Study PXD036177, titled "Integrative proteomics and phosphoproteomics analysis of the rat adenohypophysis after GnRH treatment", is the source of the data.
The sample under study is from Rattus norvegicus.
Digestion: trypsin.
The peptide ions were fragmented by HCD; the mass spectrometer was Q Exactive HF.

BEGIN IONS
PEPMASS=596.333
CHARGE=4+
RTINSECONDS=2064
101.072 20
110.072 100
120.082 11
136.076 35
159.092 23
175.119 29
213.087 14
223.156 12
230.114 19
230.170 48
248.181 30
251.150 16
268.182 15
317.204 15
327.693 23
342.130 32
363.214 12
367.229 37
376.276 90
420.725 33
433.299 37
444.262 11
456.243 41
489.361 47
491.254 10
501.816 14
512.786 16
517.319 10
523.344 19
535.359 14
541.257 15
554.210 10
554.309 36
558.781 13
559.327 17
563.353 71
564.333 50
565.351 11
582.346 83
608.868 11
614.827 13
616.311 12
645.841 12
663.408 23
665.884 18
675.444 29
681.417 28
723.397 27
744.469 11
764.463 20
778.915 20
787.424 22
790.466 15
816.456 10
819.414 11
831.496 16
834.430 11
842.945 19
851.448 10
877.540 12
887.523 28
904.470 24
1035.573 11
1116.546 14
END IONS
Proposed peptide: [TMT6plex]-SPPAVQQDNVDEDLIRK[TMT6plex], 0.98
Calculated mass: 2381.2956 Da
Intensity explained: 34%
Bonds covered: 10 of 16
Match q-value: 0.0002
Protein match: Ubiquitin-like modifier-activating enzyme 1 (Uba1, Q5U300)
Residues: 369-385
Measured neutral mass: 2381.303 Da
Order not shown by the fragments: P2-A4, E12-R16
Identified fragments: 101.07 = Q immonium | 230.17 = intact tag | 317.20 = b1 | 376.28 = y1 | 444.26 = y9+++ | 501.82 = y6++ | 559.33 = y7++ | 564.33 = b4-H2O | 582.35 = b4 | 608.87 = y8++ | 663.41 = b5-H2O | 665.88 = y9++ | 681.42 = b5 | 723.40 = y10++ | 778.92 = y11-NH3++ | 787.42 = y11++ | 842.95 = y12-NH3++ | 851.45 = y12++